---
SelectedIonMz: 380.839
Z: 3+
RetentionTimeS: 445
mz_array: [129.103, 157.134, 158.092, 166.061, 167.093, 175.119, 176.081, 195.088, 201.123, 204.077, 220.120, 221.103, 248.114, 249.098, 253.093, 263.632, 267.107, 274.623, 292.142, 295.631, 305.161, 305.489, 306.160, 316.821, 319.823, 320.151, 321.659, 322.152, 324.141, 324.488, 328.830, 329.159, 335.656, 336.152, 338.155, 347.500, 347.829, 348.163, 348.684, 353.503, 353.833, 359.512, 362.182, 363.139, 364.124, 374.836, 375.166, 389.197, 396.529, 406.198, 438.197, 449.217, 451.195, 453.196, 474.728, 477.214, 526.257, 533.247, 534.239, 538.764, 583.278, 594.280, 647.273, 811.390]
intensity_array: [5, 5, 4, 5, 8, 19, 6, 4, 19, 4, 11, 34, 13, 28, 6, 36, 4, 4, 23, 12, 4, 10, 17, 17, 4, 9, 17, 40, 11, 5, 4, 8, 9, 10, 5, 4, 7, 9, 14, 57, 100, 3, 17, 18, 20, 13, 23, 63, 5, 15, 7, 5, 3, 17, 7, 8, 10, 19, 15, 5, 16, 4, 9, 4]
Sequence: QHDLGHM(+15.99)MR
Match confidence: 0.70
Other candidates: QHDLGHMM(+15.99)R, 0.25
Observed mass: 1139.495 Da
Identified fragments for the first candidate: 158.092 [y1-NH3]; 175.119 [y1]; 248.114 [b2-H2O]; 249.098 [b2-NH3]; 263.632 [y4-CH4SO(2+)]; 292.142 [y5-CH4SO(2+)]; 295.631 [y4(2+)]; 306.160 [y2]; 324.141 [y5(2+)]; 335.656 [b6-H2O(2+)]; 336.152 [b6-NH3(2+)]; 338.155 [y8(3+)]; 363.139 [b3-H2O]; 364.124 [b3-NH3]; 374.836 [parent-H2O(3+)]; 375.166 [parent-NH3(3+)]; 389.197 [y3-CH4SO]; 406.198 [y7-CH4SO(2+)]; 438.197 [y7(2+)]; 453.196 [y3]; 477.214 [b4-NH3]; 526.257 [y4-CH4SO]; 533.247 [b5-H2O]; 583.278 [y5-CH4SO]; 647.273 [y5]; 811.390 [y7-CH4SO]

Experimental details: Enzymatic digestion was performed using trypsin. The fragments were produced by HCD.